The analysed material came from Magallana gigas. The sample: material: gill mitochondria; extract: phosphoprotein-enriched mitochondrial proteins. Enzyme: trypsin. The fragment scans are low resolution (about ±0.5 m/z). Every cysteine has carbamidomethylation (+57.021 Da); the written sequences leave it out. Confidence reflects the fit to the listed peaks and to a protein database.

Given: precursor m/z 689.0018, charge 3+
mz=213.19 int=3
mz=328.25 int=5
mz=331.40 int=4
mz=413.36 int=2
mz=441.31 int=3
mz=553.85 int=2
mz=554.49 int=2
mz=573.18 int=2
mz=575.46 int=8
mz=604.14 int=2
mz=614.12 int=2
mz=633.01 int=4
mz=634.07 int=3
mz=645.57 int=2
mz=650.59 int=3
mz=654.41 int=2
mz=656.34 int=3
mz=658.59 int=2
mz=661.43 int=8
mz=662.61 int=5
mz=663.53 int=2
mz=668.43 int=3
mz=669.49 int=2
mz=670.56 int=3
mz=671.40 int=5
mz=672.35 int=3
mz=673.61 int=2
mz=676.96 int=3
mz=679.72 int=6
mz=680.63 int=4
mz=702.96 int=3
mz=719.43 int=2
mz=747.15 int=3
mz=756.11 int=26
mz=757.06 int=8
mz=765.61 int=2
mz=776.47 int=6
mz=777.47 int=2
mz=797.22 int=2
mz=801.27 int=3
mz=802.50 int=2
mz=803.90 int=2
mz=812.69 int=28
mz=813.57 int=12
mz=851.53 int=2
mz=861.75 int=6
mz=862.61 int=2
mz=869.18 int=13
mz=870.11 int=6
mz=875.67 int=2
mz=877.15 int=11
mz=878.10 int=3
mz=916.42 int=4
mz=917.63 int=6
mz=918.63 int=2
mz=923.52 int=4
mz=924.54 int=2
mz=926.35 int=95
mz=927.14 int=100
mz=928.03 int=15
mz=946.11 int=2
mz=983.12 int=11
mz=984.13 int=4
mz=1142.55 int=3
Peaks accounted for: 575.46 y9++; 633.01 y10++; 645.57 b11++; 661.43 y5+; 668.43 b6-H2O+; 702.96 b12++; 747.15 y12++; 776.47 y6+; 777.47 y6+ M+1; 877.15 y14++; 916.42 b8+; 923.52 y7+; 924.54 y7+ M+1; 946.11 b16++; 1142.55 b10+
Possible sequences:
1. AIQPYLDDPEFDPEFIR	fairly high, 90%
Modified residues: none | Calculated monoisotopic mass: 2063.9840 Da | Precursor mass error: -0.2 ppm | Backbone bonds with an ion: 8 of 16 | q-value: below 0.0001 | Residues the ladder does not order: A1-Q3, P4-Y5, L6-D7, P9-E10, P13-I16